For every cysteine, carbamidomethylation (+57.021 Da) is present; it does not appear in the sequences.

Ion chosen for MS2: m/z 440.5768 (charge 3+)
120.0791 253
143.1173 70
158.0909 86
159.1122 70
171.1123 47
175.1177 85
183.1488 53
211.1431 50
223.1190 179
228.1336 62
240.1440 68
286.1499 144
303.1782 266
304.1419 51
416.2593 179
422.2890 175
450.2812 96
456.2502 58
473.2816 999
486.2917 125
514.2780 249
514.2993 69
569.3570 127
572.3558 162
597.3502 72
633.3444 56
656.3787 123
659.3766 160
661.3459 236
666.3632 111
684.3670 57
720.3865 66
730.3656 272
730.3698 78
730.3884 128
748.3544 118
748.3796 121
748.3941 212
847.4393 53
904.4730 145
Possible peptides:
  M[Oxidation]RPLFSVGLGAR [high]
Formula: C58H98N18O15S
Bonds covered: 8 of 11
Neutral mass: 1318.709 Da
Residues the ladder does not order: M1-R2, P3-L4, G10-A11
Ions assigned: F immonium 120.0791, internal GL-CO 143.1173, y1-NH3 158.0909, internal GL 171.1123, y1 175.1177, internal PL-CO 183.1488, internal PL 211.1431, internal GLG 228.1336, b2-CH4SO 240.1440, y3-NH3 286.1499, y3 303.1782, b2 304.1419, y4 416.2593, b4-CH4SO 450.2812, y5-NH3 456.2502, y5 473.2816, b4 514.2780, y6 572.3558, b5-CH4SO 597.3502, a5 633.3444, y7 659.3766, b5 661.3459, a6 720.3865, b6-H2O 730.3698, b6 748.3796, b7 847.4393, b8 904.4730

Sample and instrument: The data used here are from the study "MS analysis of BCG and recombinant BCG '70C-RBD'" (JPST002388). The sample: organism: Mycobacterium bovis BCG; medium: Sauton medium; extract: SDS-PAGE gel band, in-gel trypsin digest. Digestion protease: trypsin. These spectra were measured on TripleTOF 5600.